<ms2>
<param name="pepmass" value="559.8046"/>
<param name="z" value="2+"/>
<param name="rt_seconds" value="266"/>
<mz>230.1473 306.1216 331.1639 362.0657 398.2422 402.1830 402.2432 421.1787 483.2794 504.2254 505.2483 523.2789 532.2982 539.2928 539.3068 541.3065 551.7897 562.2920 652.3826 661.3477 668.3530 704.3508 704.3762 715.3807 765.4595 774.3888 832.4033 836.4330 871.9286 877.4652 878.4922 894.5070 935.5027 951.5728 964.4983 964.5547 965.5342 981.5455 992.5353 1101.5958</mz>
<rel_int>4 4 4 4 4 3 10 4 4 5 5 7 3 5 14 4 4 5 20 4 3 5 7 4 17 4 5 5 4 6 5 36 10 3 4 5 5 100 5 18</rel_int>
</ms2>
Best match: HSELIHNLR
Certainty: 0.99
Alternative assignments: none in contention
Formula: C48H79N17O14 | Calculated monoisotopic mass: 1117.5992 Da | Precursor mass error: -4.1 ppm | Backbone bonds with an ion: 6 of 8 | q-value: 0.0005 | Source protein: Protein-L-isoaspartate(D-aspartate) O-methyltransferase (Pcmt1, P23506) | Position in protein: 10-18 | Taxon: Mus musculus | Specificity: one end was not made by the enzyme
Peak annotations: y(8) at 981.5455, y(7) at 894.5070, y(5) at 652.3826, y(6) at 765.4595, y(4) at 539.3068, y(3) at 402.2432, y(7)-NH3 at 877.4652, b(5)-H2O at 562.2920, y(8)-NH3 at 964.4983

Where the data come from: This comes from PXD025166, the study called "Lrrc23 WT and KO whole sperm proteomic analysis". Sampled organism(s): Mus musculus. The study asks how loss of LRRC23, a protein needed to stabilise the sperm axoneme, changes the sperm proteome. Whole sperm from Lrrc23 wild-type and knockout mice were compared by label-free proteomics, one run per genotype. Sample conditions: material: sperm; genotype: wild type; extract: urea lysate, trypsin digest. Digestion was done with trypsin. Spectra were acquired on timsTOF Pro.